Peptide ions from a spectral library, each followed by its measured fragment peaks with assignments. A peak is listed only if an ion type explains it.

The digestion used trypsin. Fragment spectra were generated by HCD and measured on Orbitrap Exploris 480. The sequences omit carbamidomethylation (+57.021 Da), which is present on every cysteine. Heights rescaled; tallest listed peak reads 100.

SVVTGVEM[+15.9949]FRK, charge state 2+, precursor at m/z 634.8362
```
  129.10; 36 y1-H2O
  130.09; 5 y1-NH3
  147.11; 14 y1
  159.11; 88 a2
  173.13; 8 int. VT-CO
  187.11; 100 b2
  201.12; 18 int. VT
  286.18; 28 b3
  387.23; 10 b4
  426.24; 6 b5-H2O
  441.73; 11 y7²⁺
  444.24; 5 b5
  460.25; 10 y8-CH4SO²⁺
  492.25; 45 y8²⁺
  509.79; 15 y9-CH4SO²⁺
  532.78; 6 y9-H2O²⁺
  541.79; 57 y9²⁺
  597.32; 7 y4
  602.84; 46 precursor-CH4SO²⁺
  625.83; 14 precursor-H2O²⁺
  662.36; 9 y5-CH4SO
  726.36; 27 y5
  761.43; 6 y6-CH4SO
  818.45; 22 y7-CH4SO
  825.42; 19 y6
  882.45; 62 y7
  919.50; 35 y8-CH4SO
  983.50; 88 y8
  1018.57; 18 y9-CH4SO
  1082.56; 44 y9
```
Assignment confidence: very high

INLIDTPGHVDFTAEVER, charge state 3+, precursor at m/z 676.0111
```
  110.07; 10 immonium H
  120.08; 10 immonium F
  175.12; 15 y1
  200.14; 22 a2
  211.11; 14 b2-NH3
  228.13; 100 b2
  330.16; 11 int. IDT
  341.22; 31 b3
  601.79; 14 y10²⁺
  603.31; 7 y5
  678.83; 67 y12²⁺
  704.35; 8 y6
  729.35; 30 y13²⁺
  777.86; 16 y14-H2O²⁺
  778.36; 19 y14-NH3²⁺
  786.87; 39 y14²⁺
  843.41; 39 y15²⁺
  851.42; 14 y7
  899.95; 31 y16²⁺
  948.46; 8 y17-NH3²⁺
  956.97; 14 y17²⁺
  966.45; 32 y8
  1065.52; 25 y9
  1356.65; 17 y12
```
Assignment confidence: very high

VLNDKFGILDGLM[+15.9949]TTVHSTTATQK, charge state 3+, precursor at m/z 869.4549
```
  101.07; 16 immonium Q
  110.07; 15 immonium H
  129.10; 72 y1-H2O
  130.09; 19 y1-NH3
  147.11; 52 y1
  185.16; 76 a2
  213.16; 65 b2
  230.11; 25 int. TQ
  258.14; 20 y2-NH3
  275.17; 22 y2
  327.20; 19 b3
  376.22; 20 y3
  437.22; 36 y8²⁺
  442.23; 35 b4
  548.30; 14 y5
  570.32; 26 b5
  587.80; 18 y11²⁺
  649.35; 20 y6
  661.32; 24 y12²⁺
  699.37; 16 b6-H2O
  717.39; 50 b6
  736.38; 59 y7
  746.38; 38 y14²⁺
  774.41; 15 b7
  798.74; 37 y22³⁺
  799.07; 62 y22³⁺ M+1
  803.89; 25 y15²⁺
  836.43; 32 y23³⁺
  848.13; 100 precursor-CH4SO³⁺
  851.43; 16 y16-H2O²⁺
  858.45; 18 b16-H2O²⁺
  860.43; 50 y16²⁺
  863.45; 66 precursor-H2O³⁺
  873.44; 96 y8
  887.50; 37 b8
  935.98; 15 b17²⁺
  936.48; 24 y18-H2O²⁺
  945.48; 61 y18²⁺
  972.51; 30 y9
  987.02; 20 y19-CH4SO²⁺
  1000.57; 18 b9
  1019.02; 79 y19²⁺
  1073.56; 27 y10
  1115.60; 28 b10
  1140.58; 16 y21²⁺
  1157.57; 30 y11-NH3
  1172.63; 18 b11
  1174.61; 43 y11
  1197.60; 22 y22²⁺
  1285.72; 17 b12
  1321.63; 17 y12
```
Assignment confidence: very high

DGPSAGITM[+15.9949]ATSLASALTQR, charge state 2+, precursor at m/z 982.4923
```
  175.12; 28 y1
  230.11; 97 int. ASA
  359.19; 28 int. SLAS
  404.22; 25 y3
  410.17; 32 b5-H2O
  467.18; 19 b6-H2O
  485.20; 27 b6
  517.30; 19 y4
  598.28; 30 b7
  675.38; 31 y6
  746.41; 31 y7
  896.47; 33 y18²⁺
  946.54; 42 y9
  973.49; 29 precursor-H2O²⁺
  973.97; 20 precursor-NH3²⁺
  1047.59; 43 y10
  1118.61; 51 y11
  1265.65; 29 y12
  1302.70; 44 y13-CH4SO
  1366.70; 100 y13
  1536.79; 50 y15
```
Assignment confidence: very high